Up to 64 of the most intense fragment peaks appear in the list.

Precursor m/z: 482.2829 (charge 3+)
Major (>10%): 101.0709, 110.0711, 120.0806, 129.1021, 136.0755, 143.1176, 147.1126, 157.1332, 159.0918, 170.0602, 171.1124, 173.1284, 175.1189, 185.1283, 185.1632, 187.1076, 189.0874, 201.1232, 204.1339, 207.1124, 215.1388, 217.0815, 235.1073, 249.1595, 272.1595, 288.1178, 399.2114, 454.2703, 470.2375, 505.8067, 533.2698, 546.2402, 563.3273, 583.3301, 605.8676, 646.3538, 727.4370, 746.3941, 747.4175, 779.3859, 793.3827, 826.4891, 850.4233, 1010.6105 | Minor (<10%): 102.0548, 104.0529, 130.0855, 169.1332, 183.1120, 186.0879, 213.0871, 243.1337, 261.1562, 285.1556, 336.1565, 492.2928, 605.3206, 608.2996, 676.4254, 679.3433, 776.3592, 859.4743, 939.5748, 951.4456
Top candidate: SFTVAIVGRPNVGK
Estimated probability: 99%
Mods: none
Molecular formula: C65H109N19O18
Calculated monoisotopic mass: 1443.8198 Da
Explained intensity: 34%
Bonds covered: 7 of 13
Observed mass: 1443.827 Da
Identified fragments: 147.1126 = y1 | 204.1339 = y2 | 826.4891 = y8 | 939.5748 = y9 | 1010.6105 = y10 | 505.8067 = y10(2+) | 605.8676 = y12(2+) | 235.1073 = b2 | 336.1565 = b3 | 129.1021 = y1-H2O | 130.0855 = y1-NH3 | 187.1076 = y2-NH3 | 207.1124 = a2 | 272.1595 = TVA internal | 120.0806 = imm. F
Likely co-fragmented peptide: IYDKTNDTLIYLAHSR, 4+, precursor 481.50. Ions: 175.1189 = y1 | 399.2114 = y3 | 583.3301 = y5 | 746.3941 = y6 | 859.4743 = y7 | 951.4456 = b8

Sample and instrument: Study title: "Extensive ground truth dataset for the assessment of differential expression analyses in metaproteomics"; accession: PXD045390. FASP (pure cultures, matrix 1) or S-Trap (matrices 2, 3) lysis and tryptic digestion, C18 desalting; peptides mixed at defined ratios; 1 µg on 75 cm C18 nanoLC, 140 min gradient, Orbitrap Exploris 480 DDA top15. The protease used was trypsin. Acquisition: HCD on Orbitrap Exploris 480.